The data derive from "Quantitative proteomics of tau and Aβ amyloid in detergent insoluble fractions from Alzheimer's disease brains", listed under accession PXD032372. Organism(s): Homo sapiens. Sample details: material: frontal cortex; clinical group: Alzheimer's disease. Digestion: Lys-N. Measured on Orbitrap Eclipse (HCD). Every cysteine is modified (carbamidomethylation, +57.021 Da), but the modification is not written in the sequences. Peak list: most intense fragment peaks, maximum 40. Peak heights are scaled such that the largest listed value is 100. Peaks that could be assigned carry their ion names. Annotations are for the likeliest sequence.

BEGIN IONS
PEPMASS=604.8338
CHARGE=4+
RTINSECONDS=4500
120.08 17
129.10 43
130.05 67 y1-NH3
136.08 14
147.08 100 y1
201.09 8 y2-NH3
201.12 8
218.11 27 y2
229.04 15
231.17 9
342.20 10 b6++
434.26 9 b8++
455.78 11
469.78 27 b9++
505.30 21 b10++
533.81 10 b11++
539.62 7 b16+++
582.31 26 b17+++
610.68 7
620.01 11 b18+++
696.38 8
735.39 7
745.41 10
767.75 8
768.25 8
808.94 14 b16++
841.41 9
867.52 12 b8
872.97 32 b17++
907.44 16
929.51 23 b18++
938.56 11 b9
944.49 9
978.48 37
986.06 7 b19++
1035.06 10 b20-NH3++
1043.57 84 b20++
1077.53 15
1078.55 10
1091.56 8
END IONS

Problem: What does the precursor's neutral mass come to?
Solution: In daltons, 2415.306, from (m/z − 1.00728) × 4.

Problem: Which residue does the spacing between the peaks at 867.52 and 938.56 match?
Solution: A gap of 71.04 fits alanine (A), residue mass 71.04.

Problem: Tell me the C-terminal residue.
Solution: Glutamine (Q)

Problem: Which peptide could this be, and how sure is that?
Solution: KAPRMVLAAAGGVEHQQLLDLAQ (99%)

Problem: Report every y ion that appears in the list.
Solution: y1 and y2.